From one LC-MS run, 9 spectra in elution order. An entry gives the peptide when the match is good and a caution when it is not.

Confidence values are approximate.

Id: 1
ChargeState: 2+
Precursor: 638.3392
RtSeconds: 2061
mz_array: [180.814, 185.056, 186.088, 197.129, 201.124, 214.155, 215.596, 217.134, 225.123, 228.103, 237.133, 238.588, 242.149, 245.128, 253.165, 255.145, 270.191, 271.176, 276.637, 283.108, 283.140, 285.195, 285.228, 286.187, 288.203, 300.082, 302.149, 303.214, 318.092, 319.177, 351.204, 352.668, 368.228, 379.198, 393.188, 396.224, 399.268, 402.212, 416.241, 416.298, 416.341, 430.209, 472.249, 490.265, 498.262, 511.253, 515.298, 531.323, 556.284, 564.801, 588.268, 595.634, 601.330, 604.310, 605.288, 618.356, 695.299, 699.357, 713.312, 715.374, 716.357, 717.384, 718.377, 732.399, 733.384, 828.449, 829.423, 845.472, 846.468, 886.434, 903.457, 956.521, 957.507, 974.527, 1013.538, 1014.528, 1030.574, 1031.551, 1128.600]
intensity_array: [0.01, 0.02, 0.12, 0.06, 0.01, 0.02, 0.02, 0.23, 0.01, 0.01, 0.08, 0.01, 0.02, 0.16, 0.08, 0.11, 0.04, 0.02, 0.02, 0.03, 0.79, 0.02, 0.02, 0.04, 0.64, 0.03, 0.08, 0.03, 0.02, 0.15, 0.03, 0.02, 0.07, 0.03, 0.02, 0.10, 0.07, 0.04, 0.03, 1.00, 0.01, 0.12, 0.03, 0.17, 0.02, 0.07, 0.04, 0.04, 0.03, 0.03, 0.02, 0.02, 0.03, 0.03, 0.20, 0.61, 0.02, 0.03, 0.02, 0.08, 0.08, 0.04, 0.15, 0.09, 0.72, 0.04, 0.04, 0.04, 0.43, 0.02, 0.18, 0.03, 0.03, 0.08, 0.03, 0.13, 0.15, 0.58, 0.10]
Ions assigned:
- 303.214: y2 +RK
- 416.298: y3 +L
- 531.323: y4 +D
- 618.356: y5 +S
- 733.384: y6 +N[+0.9840]
- 846.468: y7 +L
- 974.527: y8 +Q
- 1031.551: y9 +G
- 1128.600: y10 +P
- 564.801: y10^2
- 245.128: b2 +FP
- 302.149: b3 +G
- 430.209: b4 +Q
- 286.187: y2-17
- 399.268: y3-17
- 601.330: y5-17
- 715.374: y6-18
- 716.357: y6-17
- 828.449: y7-18
- 956.521: y8-18
- 957.507: y8-17
- 1013.538: y9-18
- 1014.528: y9-17
- 556.284: b10-18^2
- 217.134: a2
- 402.212: a4
- 186.088: GQ internal
- 214.155: QL-28 internal
- 242.149: QL internal
- 270.191: LR internal
- 283.140: PGQ internal
- 300.082: N[+0.9840]SD-18 internal
- 318.092: N[+0.9840]SD internal
- 396.224: PGQL internal
- 472.249: SDLR internal
- 511.253: PGQLN[+0.9840] internal
Match: FPGQLN[+0.9840]SDLRK
Est. probability: 99%

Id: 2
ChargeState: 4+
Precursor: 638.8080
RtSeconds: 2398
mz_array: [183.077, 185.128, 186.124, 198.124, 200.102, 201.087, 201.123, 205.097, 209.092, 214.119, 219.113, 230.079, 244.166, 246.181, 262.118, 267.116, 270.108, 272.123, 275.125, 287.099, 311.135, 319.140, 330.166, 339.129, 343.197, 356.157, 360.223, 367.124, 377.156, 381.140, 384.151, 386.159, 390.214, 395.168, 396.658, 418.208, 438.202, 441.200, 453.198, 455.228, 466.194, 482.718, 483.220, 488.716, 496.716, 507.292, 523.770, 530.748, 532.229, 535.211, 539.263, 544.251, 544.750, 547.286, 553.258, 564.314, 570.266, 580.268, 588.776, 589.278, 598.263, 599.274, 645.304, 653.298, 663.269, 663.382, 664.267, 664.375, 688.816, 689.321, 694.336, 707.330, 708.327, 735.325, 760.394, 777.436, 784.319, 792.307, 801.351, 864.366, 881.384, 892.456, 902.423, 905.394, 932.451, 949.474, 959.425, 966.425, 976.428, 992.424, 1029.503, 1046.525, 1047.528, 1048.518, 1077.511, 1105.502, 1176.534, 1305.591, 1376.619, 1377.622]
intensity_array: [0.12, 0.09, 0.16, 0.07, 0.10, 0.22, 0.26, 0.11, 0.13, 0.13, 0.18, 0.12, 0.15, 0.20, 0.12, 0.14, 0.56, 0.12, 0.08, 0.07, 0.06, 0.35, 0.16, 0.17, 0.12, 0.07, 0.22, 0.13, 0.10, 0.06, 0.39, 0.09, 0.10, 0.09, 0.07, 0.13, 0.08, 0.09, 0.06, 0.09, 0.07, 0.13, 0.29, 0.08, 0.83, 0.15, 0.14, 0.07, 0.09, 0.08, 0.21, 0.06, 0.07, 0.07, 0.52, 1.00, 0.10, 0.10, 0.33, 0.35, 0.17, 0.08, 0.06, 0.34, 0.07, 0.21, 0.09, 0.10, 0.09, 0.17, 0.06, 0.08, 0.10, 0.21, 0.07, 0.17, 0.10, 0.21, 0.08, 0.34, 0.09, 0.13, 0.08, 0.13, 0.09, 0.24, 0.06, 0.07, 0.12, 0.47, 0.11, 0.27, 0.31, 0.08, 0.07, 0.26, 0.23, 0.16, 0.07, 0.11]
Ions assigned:
- 246.181: y2 +VK
- 360.223: y3 +N
- 507.292: y4 +F
- 564.314: y5 +G
- 663.382: y6 +V
- 892.456: y8 +DN
- 949.474: y9 +G
- 1046.525: y10 +P
- 523.770: y10^2
- 201.123: b2 +SI
- 330.166: b3 +E
- 598.263: b5 +MH
- 735.325: b6 +H
- 864.366: b7 +E
- 992.424: b8 +Q
- 496.716: b8^2
- 1105.502: b9 +L
- 553.258: b9^2
- 588.776: b10^2 +A
- 1305.591: b11 +E
- 653.298: b11^2
- 1376.619: b12 +A
- 688.816: b12^2
- 343.197: y3-17
- 547.286: y5-17
- 760.394: y7-17
- 932.451: y9-17
- 1029.503: y10-17
- 544.251: b9-18^2
- 580.268: b10-17^2
- 570.266: a5
- 707.330: a6
- 1077.511: a9
- 183.077: AE-18 internal
- 185.128: LA internal
- 186.124: NV-28 internal
- 200.102: AQ internal
- 201.087: AE internal
- 205.097: GF internal
- 214.119: NV internal
- 230.079: DN internal
- 262.118: FN internal
- 270.108: PGD internal
- 272.123: AEA internal
- 275.125: HH internal
- 287.099: GDN internal
- 319.140: GFN internal
- 377.156: HEQ-18 internal
- 384.151: PGDN internal
- 395.168: HEQ internal
- 418.208: NVGF internal
- 483.220: PGDNV internal
- 532.229: HHEQ internal
- 535.211: EMHH internal
- 544.750: b9-18^2+i
- 589.278: b10^2+i
- 689.321: b12^2+i
- 708.327: a6+i
- 1047.528: y10+i
- 1377.622: b12+i
Match: SIEMHHEQLAEAQPGDNVGFNVK via the M+2 peak
Est. probability: 99%

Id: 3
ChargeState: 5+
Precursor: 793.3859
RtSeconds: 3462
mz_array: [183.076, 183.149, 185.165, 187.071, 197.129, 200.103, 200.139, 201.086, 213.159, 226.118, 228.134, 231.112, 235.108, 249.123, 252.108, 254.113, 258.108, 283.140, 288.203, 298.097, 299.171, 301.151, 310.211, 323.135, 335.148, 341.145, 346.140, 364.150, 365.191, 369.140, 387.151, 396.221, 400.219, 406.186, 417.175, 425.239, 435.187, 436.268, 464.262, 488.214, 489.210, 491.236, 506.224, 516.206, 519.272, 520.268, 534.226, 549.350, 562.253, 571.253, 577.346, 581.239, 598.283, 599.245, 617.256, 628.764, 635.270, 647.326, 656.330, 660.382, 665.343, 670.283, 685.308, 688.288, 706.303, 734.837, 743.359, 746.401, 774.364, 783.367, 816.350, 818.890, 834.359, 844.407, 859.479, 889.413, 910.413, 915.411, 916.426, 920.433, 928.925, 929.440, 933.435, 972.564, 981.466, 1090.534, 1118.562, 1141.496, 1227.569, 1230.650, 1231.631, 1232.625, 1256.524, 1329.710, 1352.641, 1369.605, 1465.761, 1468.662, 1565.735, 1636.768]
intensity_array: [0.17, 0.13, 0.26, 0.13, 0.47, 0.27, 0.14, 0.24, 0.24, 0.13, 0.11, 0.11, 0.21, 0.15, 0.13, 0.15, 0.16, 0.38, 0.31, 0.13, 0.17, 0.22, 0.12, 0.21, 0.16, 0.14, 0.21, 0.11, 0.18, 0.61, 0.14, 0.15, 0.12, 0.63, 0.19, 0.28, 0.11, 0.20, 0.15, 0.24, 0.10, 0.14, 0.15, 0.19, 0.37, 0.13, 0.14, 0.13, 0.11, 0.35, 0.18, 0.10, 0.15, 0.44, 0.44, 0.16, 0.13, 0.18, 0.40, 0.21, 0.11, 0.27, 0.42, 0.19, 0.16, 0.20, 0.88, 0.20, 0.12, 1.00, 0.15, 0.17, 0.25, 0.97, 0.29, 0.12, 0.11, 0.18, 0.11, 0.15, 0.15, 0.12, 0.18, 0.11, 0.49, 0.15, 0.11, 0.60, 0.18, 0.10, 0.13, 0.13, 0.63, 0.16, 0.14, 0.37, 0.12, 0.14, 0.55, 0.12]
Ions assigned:
- 335.148: y2 +C[+57.0215]R
- 406.186: y3 +A
- 519.272: y4 +I
- 656.330: y5 +H
- 743.359: y6 +S
- 844.407: y7 +T
- 981.466: y8 +H
- 491.236: y8^2
- 1141.496: y9 +C[+57.0215]
- 571.253: y9^2
- 1256.524: y10 +D
- 628.764: y10^2
- 1369.605: y11 +L
- 685.308: y11^2
- 1468.662: y12 +V
- 734.837: y12^2
- 1565.735: y13 +P
- 783.367: y13^2
- 1636.768: y14 +A
- 818.890: y14^2
- 928.925: y16^2 +GY
- 1227.569: y22^2
- 201.086: b2 +EA
- 387.151: b4 +AD
- 534.226: b5 +F
- 635.270: b6 +T
- 706.303: b7 +A
- 834.359: b8 +Q
- 933.435: b9 +V
- 562.253: y9-18^2
- 774.364: y13-18^2
- 183.076: b2-18
- 254.113: b3-18
- 369.140: b4-18
- 516.206: b5-18
- 617.256: b6-18
- 688.288: b7-18
- 816.350: b8-18
- 915.411: b9-18
- 506.224: a5
- 185.165: VI-28 internal
- 187.071: AD internal
- 197.129: PV internal
- 200.103: AQ internal
- 200.139: QV-28 internal
- 213.159: VI internal
- 228.134: QV internal
- 231.112: FT-18 internal
- 235.108: YA internal
- 249.123: FT internal
- 252.108: NH internal
- 258.108: AAD internal
- 283.140: PGQ internal
- 298.097: C[+57.0215]H internal
- 299.171: AQV internal
- 301.151: TAQ internal
- 310.211: PVL internal
- 346.140: DFT-18 internal
- 364.150: DFT internal
- 365.191: LNH internal
- 396.221: PGQI internal
- 400.219: TAQV internal
- 425.239: PVLD internal
- 435.187: ADFT internal
- 464.262: VLNH internal
- 488.214: VLDC[+57.0215] internal
- 598.283: PGQISN[+0.9840] internal
Match: EAADFTAQVIVLNHPGQISN[+0.9840]GYAPVLDC[+57.0215]HTSHIAC[+57.0215]R
Est. probability: 80%
Other candidates: EAADFTAQVIVLNHPGQ[+0.9840]ISNGYAPVLDC[+57.0215]HTSHIAC[+57.0215]R (5%)

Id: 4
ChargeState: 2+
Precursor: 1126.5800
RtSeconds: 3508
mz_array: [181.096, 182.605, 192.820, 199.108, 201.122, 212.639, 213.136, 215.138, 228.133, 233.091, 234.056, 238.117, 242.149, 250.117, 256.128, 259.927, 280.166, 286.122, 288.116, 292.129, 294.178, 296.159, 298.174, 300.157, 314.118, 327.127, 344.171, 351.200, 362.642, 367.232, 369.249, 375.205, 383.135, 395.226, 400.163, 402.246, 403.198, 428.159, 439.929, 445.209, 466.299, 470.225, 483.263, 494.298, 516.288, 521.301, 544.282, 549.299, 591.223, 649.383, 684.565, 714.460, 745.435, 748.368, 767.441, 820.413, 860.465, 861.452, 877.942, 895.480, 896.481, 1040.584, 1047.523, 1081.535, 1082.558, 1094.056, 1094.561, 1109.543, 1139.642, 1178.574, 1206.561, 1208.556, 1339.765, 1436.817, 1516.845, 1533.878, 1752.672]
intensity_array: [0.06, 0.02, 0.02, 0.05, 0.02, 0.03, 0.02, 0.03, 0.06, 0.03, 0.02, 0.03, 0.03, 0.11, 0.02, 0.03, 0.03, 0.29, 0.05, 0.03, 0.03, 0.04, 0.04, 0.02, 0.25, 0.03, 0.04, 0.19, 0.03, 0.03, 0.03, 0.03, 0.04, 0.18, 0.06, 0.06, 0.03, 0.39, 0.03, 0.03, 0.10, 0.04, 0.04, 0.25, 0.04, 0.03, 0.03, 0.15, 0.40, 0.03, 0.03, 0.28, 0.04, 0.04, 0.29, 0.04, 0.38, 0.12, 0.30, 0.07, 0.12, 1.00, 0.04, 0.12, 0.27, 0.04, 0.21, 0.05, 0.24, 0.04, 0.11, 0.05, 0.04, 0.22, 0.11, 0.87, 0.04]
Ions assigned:
- 402.246: y3 +VQR
- 714.460: y6 +LAK
- 1040.584: y10
- 1139.642: y11 +V
- 1339.765: y13 +TV
- 1436.817: y14 +P
- 1533.878: y15 +P
- 767.441: y15^2
- 314.118: b3 +C[+39.9949]GI
- 428.159: b4 +N
- 591.223: b5 +Y
- 1516.845: y15-17
- 286.122: a3
- 400.163: a4
- 181.096: PT-18 internal
- 199.108: PT internal
- 201.122: TV internal
- 228.133: IN internal
- 280.166: PTV-18 internal
- 292.129: YQ internal
- 296.159: PPT internal
- 298.174: PTV internal
- 300.157: DLA internal
- 327.127: PGGD internal
- 395.226: PPTV internal
- 494.298: PPTVV internal
Match: C[+39.9949]GINYQPPTVVPGGDLAKVQR
Est. probability: 70%

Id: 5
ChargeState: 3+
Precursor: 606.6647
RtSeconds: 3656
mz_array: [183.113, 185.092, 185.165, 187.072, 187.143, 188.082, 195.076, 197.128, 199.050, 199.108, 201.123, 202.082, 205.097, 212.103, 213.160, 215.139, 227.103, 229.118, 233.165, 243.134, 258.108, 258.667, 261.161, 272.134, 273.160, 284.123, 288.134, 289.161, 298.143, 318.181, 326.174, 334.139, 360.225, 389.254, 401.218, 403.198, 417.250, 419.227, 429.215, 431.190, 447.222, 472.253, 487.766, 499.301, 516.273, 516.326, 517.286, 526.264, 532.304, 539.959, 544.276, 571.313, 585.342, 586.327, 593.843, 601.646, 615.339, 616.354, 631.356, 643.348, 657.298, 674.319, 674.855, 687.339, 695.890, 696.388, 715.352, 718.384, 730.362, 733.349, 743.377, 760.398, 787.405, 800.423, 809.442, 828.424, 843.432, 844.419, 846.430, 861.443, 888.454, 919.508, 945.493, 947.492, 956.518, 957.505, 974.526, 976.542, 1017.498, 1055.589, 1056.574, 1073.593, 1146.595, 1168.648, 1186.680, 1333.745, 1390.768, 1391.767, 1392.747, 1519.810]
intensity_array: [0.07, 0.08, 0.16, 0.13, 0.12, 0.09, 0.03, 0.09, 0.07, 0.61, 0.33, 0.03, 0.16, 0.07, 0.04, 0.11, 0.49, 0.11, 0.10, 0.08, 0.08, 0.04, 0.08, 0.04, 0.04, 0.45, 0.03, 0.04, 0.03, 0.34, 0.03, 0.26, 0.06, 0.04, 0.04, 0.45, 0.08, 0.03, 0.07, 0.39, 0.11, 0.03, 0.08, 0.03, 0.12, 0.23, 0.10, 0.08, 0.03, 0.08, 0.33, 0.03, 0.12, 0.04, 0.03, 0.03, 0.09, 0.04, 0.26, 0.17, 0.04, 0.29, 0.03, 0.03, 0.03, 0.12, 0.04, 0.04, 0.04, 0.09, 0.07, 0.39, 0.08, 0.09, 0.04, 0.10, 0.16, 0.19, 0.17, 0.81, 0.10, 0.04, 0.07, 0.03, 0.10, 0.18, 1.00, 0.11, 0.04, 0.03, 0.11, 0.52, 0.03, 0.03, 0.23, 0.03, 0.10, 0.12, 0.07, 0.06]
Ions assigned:
- 360.225: y3 +NVK
- 516.326: y4 +R
- 258.667: y4^2
- 631.356: y5 +D
- 760.398: y6 +E
- 861.443: y7 +T
- 974.526: y8 +L
- 487.766: y8^2
- 1073.593: y9 +V
- 1186.680: y10 +L
- 593.843: y10^2
- 1333.745: y11 +F
- 1390.768: y12 +G
- 695.890: y12^2
- 1519.810: y13 +E
- 201.123: b2 +LS
- 499.301: y4-17
- 843.432: y7-18
- 844.419: y7-17
- 956.518: y8-18
- 957.505: y8-17
- 1055.589: y9-18
- 1056.574: y9-17
- 800.423: y14-17^2
- 183.113: b2-18
- 284.123: PEG internal
- 318.181: GFL internal
- 334.139: EGF internal
- 417.250: GFLV internal
- 431.190: PEGF internal
- 447.222: EGFL internal
- 544.276: PEGFL internal
- 643.348: PEGFLV internal
- 696.388: y12^2+i
- 1391.767: y12+i
Match: LSPEGFLVLTEDRNVK via the M+1 peak
Est. probability: 99%

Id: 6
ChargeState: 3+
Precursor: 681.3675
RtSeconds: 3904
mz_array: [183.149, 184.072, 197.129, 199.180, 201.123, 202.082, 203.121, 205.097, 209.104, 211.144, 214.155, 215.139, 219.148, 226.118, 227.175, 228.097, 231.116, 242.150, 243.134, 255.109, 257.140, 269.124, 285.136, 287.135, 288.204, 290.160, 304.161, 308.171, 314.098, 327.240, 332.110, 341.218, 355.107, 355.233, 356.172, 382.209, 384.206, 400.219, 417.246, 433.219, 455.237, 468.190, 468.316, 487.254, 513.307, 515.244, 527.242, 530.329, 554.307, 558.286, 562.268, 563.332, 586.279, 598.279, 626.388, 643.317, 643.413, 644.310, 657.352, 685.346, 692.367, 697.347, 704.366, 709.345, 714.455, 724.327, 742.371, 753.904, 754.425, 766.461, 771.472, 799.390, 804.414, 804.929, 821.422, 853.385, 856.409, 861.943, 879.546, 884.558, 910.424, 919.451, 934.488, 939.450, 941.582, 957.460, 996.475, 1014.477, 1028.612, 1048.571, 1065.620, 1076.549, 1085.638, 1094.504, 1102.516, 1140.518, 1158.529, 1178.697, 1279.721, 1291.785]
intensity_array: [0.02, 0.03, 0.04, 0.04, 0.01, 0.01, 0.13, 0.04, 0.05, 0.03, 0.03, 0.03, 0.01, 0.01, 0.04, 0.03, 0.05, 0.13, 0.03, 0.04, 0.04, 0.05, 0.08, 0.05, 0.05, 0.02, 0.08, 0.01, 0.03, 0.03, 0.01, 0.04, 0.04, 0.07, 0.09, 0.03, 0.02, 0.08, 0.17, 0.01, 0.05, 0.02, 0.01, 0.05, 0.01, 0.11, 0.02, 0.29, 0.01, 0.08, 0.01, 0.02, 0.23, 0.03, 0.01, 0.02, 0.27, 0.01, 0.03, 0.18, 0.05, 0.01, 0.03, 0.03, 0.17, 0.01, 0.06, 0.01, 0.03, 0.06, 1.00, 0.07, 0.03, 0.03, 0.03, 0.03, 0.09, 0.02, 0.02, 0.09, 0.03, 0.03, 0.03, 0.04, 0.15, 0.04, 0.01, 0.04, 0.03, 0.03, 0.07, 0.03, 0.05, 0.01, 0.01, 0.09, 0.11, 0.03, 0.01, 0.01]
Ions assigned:
- 304.161: y2 +ER
- 417.246: y3 +L
- 530.329: y4 +L
- 643.413: y5 +L
- 714.455: y6 +A
- 771.472: y7 +G
- 884.558: y8 +L
- 941.582: y9 +G
- 1028.612: y10 +S
- 1085.638: y11 +G
- 231.116: b2 +MV
- 515.244: b4 +FH
- 586.279: b5 +A
- 685.346: b6 +V
- 742.371: b7 +G
- 799.390: b8 +G
- 856.409: b9 +G
- 957.460: b10 +T
- 1014.477: b11 +G
- 1158.529: b13 +SG
- 934.488: b20^2
- 287.135: y2-17
- 400.219: y3-17
- 513.307: y4-17
- 626.388: y5-17
- 939.450: b10-18
- 996.475: b11-18
- 1140.518: b13-18
- 804.414: b18-18^2
- 203.121: a2
- 558.286: a5
- 657.352: a6
- 184.072: GSG-18 internal
- 199.180: LL-28 internal
- 202.082: GSG internal
- 209.104: HA internal
- 215.139: LE-28 internal
- 227.175: LL internal
- 242.150: LGA internal
- 243.134: LE internal
- 257.140: FH-28 internal
- 285.136: FH internal
- 308.171: HAV internal
- 355.233: LGAL internal
- 356.172: FHA internal
- 384.206: VFH internal
- 455.237: VFHA internal
Match: MVFHAVGGGTGSGLGALLLER
Est. probability: 99%

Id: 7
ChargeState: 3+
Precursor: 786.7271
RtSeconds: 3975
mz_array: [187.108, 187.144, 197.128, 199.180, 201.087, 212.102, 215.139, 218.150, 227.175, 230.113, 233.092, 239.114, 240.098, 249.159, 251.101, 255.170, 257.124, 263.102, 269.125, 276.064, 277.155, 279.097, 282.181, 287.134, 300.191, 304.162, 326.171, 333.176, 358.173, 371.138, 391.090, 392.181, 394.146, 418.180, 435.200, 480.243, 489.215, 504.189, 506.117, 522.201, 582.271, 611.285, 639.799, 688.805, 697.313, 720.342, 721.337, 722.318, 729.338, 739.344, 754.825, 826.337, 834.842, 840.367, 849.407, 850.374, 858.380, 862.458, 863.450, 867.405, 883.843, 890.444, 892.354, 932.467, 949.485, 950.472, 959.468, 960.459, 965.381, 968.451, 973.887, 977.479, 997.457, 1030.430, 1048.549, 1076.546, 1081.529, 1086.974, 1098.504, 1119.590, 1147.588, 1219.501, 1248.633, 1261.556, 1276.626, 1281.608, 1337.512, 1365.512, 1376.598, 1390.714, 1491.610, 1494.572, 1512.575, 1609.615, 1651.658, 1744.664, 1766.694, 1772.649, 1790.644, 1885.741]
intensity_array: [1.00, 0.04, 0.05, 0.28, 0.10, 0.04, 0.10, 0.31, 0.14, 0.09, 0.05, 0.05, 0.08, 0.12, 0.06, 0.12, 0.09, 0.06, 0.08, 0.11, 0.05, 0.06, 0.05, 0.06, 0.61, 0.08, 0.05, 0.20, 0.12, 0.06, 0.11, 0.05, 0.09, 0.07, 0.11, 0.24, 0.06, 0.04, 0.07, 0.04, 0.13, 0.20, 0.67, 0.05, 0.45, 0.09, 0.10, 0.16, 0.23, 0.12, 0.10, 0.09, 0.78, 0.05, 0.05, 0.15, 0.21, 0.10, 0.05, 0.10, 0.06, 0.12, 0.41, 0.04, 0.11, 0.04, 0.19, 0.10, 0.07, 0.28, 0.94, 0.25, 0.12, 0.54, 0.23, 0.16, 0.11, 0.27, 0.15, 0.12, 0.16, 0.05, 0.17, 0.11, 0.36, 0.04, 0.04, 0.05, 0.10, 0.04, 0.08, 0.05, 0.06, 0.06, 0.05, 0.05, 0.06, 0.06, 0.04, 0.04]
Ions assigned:
- 218.150: y2 +AK
- 333.176: y3 +D
- 480.243: y4 +F
- 611.285: y5 +M
- 739.344: y6 +Q
- 867.405: y7 +Q
- 968.451: y8 +T
- 1081.529: y9 +L
- 1281.608: y11 +AE
- 720.342: b6
- 890.444: b8 +GL
- 977.479: b9 +S
- 1076.546: b10 +V
- 1147.588: b11 +A
- 1276.626: b12 +E
- 721.337: y6-18
- 722.318: y6-17
- 850.374: y7-17
- 959.468: b9-18
- 960.459: b9-17
- 862.458: a8
- 949.485: a9
- 1048.549: a10
- 1119.590: a11
- 1248.633: a12
- 282.181: LSV-18 internal
- 300.191: LSV internal
- 358.173: TQQ internal
- 394.146: MFD internal
- 489.215: TQQM internal
- 522.201: QMFD internal
Match: GSQQYRGLSVAELTQQMFDAK via the M+1 peak
Est. probability: 99%

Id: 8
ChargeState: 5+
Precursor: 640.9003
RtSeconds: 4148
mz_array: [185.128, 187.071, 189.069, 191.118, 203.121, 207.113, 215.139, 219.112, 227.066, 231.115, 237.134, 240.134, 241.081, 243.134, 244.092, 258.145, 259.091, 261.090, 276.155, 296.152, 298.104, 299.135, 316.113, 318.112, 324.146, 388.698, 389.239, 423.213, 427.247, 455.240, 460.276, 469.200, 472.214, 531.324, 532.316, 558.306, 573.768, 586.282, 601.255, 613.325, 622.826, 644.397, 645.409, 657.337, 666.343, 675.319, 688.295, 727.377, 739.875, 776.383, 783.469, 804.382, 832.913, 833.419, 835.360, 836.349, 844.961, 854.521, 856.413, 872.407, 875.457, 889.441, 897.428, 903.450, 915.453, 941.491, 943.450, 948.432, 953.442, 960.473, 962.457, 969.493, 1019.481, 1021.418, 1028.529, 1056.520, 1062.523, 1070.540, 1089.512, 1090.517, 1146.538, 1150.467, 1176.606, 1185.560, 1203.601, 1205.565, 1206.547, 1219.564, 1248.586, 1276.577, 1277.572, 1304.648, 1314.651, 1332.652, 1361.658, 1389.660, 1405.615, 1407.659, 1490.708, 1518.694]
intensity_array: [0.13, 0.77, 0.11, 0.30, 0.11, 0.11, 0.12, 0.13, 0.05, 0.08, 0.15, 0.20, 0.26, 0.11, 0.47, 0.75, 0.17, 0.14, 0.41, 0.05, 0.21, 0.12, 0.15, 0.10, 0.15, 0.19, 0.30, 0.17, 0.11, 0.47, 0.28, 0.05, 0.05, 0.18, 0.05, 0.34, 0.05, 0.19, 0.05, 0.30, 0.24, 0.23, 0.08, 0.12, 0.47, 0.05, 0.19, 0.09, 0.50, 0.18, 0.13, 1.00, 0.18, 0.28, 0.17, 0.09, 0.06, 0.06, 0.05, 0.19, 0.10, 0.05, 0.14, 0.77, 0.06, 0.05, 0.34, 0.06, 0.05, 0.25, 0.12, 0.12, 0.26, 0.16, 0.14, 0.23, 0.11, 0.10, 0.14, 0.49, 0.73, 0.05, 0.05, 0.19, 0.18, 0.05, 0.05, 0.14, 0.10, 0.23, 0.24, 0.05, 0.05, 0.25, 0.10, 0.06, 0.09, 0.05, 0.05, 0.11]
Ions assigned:
- 276.155: y2 +EK
- 389.239: y3 +L
- 460.276: y4 +A
- 644.397: y6 +LA
- 558.306: y10^2
- 622.826: y11^2 +E
- 666.343: y12^2 +S
- 739.875: y13^2 +F
- 832.913: y15^2 +GE
- 897.428: y16^2 +E
- 219.112: b2 +AF
- 455.240: b4 +VH
- 804.382: b6 +WY
- 903.450: b7 +V
- 960.473: b8 +G
- 1089.512: b9 +E
- 1146.538: b10 +G
- 573.768: b10^2
- 1277.572: b11 +M
- 258.145: y2-18
- 1314.651: y12-17
- 657.337: y12-18^2
- 953.442: y17-17^2
- 191.118: a2
- 427.247: a4
- 776.383: a6
- 875.457: a7
- 185.128: LA internal
- 187.071: GE internal
- 189.069: GM internal
- 215.139: LE-28 internal
- 237.134: VH internal
- 241.081: EE-18 internal
- 243.134: LE internal
- 244.092: GEG internal
- 259.091: EE internal
- 261.090: ME internal
- 296.152: HW-28 internal
- 298.104: EEG-18 internal
- 316.113: EEG internal
- 318.112: EGM internal
- 324.146: HW internal
- 423.213: VHW internal
- 472.214: ARED internal
- 833.419: y15^2+i
- 1090.517: b9+i
Match: AFVHWYVGEGMEEGEFSEAREDLAALEK via the M+1 peak
Est. probability: 99%

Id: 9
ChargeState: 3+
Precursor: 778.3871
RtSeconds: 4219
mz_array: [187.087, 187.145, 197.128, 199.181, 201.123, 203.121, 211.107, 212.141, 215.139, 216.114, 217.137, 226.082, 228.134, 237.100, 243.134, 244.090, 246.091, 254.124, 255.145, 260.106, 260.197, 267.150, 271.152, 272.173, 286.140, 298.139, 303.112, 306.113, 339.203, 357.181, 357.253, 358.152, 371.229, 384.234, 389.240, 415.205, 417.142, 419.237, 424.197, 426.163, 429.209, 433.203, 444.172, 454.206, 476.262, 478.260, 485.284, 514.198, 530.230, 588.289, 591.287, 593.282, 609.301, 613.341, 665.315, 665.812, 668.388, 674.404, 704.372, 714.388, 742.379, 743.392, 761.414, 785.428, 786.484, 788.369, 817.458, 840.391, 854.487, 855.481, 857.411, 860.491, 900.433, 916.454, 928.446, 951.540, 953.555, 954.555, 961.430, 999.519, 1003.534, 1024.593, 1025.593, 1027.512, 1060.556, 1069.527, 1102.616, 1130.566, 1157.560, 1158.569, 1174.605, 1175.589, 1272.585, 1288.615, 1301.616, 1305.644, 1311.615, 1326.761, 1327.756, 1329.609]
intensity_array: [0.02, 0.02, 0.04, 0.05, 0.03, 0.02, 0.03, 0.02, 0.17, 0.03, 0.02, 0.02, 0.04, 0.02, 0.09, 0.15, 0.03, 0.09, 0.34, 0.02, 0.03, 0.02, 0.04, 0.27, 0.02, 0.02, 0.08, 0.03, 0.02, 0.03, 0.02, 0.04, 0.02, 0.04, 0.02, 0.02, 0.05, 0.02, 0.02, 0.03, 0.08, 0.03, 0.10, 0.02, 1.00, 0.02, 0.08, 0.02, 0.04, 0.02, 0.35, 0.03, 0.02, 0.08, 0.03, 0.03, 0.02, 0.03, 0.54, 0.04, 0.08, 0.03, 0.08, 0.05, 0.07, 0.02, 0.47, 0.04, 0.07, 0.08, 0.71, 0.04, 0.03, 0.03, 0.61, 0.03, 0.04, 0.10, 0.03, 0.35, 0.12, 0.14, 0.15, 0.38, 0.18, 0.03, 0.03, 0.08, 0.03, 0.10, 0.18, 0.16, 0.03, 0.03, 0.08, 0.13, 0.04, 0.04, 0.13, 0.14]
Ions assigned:
- 272.173: y2 +PR
- 419.237: y3 +F
- 476.262: y4 +G
- 591.287: y5 +D
- 704.372: y6 +L
- 817.458: y7 +L
- 1003.534: y8 +W
- 1060.556: y9 +G
- 1174.605: y10 +N
- 1305.644: y11 +M
- 271.152: b2 +NR
- 384.234: b3 +L
- 485.284: b4 +T
- 613.341: b5 +Q
- 742.379: b6 +E
- 857.411: b7 +D
- 429.209: b7^2
- 928.446: b8 +A
- 1027.512: b9 +V
- 1158.569: b10 +M
- 1272.585: b11 +N
- 1329.609: b12 +G
- 665.315: b12^2
- 255.145: y2-17
- 1157.560: y10-17
- 1288.615: y11-17
- 254.124: b2-17
- 840.391: b7-17
- 1311.615: b12-18
- 714.388: a6
- 999.519: a9
- 1130.566: a10
- 187.145: LT-28 internal
- 197.128: LT-18 internal
- 215.139: LT internal
- 246.091: MN internal
- 286.140: DAV internal
- 303.112: MNG internal
- 358.152: NGW internal
- 444.172: QEDA internal
- 665.812: b12^2+i
Match: NRLTQEDAVMNGWLLDGFPR via the M+1 peak
Est. probability: 99%

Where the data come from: The biological source of the sample is Leishmania mexicana MHOM/GT/2001/U1103. Sample conditions: strain: MHOM/GT/2001/U1103 Cas9 T7; material: flagellar skeletons (axonemes) of promastigotes; genotype: parental (Cas9 T7); extract: detergent- and salt-insoluble flagellar skeleton fraction. Protein cleavage by trypsin. Instrument and fragmentation method: Q Exactive, HCD.